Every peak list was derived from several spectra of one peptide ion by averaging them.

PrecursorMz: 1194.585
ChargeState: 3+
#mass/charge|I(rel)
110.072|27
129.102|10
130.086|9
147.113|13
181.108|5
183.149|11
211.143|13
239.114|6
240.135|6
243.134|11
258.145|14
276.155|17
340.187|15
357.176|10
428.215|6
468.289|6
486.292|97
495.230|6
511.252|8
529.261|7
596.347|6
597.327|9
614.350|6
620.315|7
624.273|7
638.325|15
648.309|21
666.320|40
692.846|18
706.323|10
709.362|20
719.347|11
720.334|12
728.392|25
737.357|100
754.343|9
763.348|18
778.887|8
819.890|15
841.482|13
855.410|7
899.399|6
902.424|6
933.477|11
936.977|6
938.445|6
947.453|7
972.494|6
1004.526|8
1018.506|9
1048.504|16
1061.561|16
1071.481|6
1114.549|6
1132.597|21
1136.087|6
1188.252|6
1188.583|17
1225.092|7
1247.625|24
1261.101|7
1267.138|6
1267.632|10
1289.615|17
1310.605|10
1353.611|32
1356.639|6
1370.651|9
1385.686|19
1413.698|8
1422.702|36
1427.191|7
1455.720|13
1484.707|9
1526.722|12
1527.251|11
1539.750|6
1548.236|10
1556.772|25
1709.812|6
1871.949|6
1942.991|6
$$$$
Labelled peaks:
ion	m/z
y1	147.113
y2	276.155
y4	486.292
y5	614.350
y6	728.392
y7	841.482
y9	1061.561
y10	1132.597
y11	1247.625
y12 2+	692.846
y13	1455.720
y14	1556.772
y14 2+	778.887
y17	1871.949
y18	1942.991
y23 2+	1267.632
y28 2+	1527.251
b2	243.134
b3	357.176
b4	428.215
b5	529.261
b6	666.320
b7	737.357
b9	933.477
b10	1048.504
b12	1310.605
b13 2+	706.323
b24 2+	1261.101
b25 2+	1289.615
b28 2+	1484.707
y1-H2O	129.102
y1-NH3	130.086
y2-H2O	258.145
y4-H2O	468.289
y5-NH3	597.327
y14-NH3	1539.750
b5-H2O	511.252
b6-H2O	648.309
b7-H2O	719.347
b7-NH3	720.334
b32-NH3 2+	1709.812
a6	638.325
a7	709.362
parent-H2O 3+	1188.583
int. PL-CO	183.149
int. PL	211.143
int. TH	239.114
int. PLE	340.187
imm H	110.072
Suggested sequence: IENATHAPVDFDTN[+0.9840]IATTITAHDAGYINQPLEK (99%)
Mods: deamidation on N14
Molecular formula: C157H241N41O55
Calculated mass: 3580.7322 Da
Explained intensity: 72%
Bonds covered: 25 of 32
Protein: PFL-like enzyme TdcE (tdcE, P42632)
Protein positions: 68-100
Order not shown by the fragments: I1-E2, P8-V9, F11-D12, N14-I15, T17-I19, P30-L31

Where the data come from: Taxonomy: Escherichia coli. Method used for fragmentation: HCD.